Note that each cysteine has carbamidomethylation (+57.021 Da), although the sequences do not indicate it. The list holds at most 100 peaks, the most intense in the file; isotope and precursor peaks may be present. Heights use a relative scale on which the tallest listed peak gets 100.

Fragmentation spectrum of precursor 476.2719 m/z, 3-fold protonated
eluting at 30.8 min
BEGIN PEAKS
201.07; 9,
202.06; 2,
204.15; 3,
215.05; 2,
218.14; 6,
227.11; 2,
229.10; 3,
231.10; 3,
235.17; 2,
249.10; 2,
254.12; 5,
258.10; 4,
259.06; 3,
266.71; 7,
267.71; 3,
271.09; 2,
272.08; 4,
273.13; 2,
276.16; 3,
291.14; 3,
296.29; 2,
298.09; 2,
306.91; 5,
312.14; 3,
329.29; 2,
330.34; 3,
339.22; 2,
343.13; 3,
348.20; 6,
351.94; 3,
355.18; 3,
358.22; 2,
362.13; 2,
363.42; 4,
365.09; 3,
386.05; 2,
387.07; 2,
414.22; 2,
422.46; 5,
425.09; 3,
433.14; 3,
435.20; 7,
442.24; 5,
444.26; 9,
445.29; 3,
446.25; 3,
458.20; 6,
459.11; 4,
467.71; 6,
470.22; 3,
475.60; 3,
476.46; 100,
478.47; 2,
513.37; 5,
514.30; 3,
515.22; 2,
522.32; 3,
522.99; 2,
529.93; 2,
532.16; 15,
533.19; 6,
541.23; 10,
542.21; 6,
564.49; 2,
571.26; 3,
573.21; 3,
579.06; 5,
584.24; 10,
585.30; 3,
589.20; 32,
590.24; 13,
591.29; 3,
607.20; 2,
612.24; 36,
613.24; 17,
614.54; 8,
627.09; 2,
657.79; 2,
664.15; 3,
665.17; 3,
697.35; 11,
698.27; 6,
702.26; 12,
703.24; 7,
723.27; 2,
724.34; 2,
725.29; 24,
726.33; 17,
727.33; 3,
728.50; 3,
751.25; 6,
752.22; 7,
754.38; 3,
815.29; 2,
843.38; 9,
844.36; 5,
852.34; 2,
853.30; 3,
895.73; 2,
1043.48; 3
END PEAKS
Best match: RGEVVAIIGPSGSGK (near certain)
Modifications: none
Chemical formula: C61H107N19O20
Error: -0.1 ppm
Intensity explained: 35%
Backbone bonds with an ion: 11 of 14
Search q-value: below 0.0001
From protein: Probable amino-acid import ATP-binding protein YxeO (yxeO, P54954)
Protein positions: 26-40
Protein's organism: Bacillus subtilis
Precursor neutral mass: 1425.794 Da
Order not shown by the fragments: R1-E3, G14-K15
Annotated peaks:
  204.15 y_2+
  218.14 y_5++
  266.71 y_6++
  271.09 b_5++
  291.14 y_3+
  343.13 b_3+
  348.20 y_4+
  363.42 b_7++
  425.09 b_4-NH3+
  435.20 y_5+
  442.24 b_4+
  532.16 y_6+
  533.19 y_6+ iso1
  541.23 b_5+
  584.24 a_6+
  589.20 y_7+
  590.24 y_7+ iso1
  612.24 b_6+ or b_13++
  702.26 y_8+
  703.24 y_8+ iso1
  725.29 b_7+
  815.29 y_9+

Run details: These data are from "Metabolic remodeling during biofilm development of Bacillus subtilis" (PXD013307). The sample was taken from Bacillus subtilis subsp. subtilis NCIB 3610 = ATCC 6051 = DSM 10. Conditions of this sample: strain: NCIB 3610; material: pellicle biofilm cells; time: 32 h. Protease: trypsin. Ions fragmented via HCD. Fragment masses are of low resolution, good to about 0.5 m/z.